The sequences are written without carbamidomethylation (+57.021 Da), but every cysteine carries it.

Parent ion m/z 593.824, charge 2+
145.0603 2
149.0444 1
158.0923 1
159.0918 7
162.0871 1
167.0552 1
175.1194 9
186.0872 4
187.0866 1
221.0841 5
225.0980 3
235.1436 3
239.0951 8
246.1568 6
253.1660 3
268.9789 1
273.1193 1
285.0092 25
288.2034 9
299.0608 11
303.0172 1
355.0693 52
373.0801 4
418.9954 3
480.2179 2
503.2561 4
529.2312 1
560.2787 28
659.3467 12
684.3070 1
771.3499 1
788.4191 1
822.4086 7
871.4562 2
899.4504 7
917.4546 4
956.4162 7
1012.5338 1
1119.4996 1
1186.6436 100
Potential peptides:
1. LRELEEELR	fairly confident, 90%
PTMs: none
Intensity explained: 40%
Bonds covered: 4 of 8
Order taken from the database: L1-R2, L4-E7
Marked peaks:
158.0923,y1-NH3
175.1194,y1
253.1660,b2-NH3
288.2034,y2
788.4191,y6
871.4562,a7
899.4504,b7
917.4546,y7
1012.5338,b8
1186.6436,prec

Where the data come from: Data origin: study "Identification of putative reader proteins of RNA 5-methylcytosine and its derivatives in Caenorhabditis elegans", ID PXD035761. The sample originates from Caenorhabditis elegans. Recorded for this sample: material: whole worm lysate, RNA bait pulldown; time: gravid adult; medium: NGM plates with E. coli HB101. Proteolytic enzyme: trypsin. Measurements were performed with Q Exactive as the instrument. Multiply charged fragments may be listed at their singly charged m/z, since the data were charge-deconvoluted.